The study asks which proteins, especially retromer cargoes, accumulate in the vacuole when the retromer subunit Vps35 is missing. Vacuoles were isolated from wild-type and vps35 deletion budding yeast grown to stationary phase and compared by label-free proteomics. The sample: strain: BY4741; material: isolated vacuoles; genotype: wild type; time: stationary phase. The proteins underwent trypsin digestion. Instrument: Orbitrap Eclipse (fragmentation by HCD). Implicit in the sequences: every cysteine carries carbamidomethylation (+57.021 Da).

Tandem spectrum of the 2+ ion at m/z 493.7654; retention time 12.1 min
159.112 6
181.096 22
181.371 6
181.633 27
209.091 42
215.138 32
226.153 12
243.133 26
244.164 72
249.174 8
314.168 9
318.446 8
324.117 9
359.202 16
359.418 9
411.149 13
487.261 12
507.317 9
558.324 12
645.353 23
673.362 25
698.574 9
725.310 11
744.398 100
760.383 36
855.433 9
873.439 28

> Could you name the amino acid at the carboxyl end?
Arginine [R].

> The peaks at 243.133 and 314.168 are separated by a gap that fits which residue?
They sit 71.035 apart, and that matches alanine (A) (residue mass 71.037).

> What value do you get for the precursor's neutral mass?
Applying (m/z − 1.00728) × 2 yields 985.516 Da.

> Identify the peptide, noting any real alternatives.
IEASVQPSR, 0.99

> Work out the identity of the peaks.
a2 at 215.138 | b2 at 243.133 | b3 at 314.168 | y3 at 359.202 | y4 at 487.261 | y6 at 673.362 | y7 at 744.398 | y8-H2O at 855.433 | y8 at 873.439

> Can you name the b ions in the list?
b2 and b3.

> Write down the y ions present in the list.
y3, y4, y6, y7 and y8.

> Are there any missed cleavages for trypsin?
Missed cleavages: none.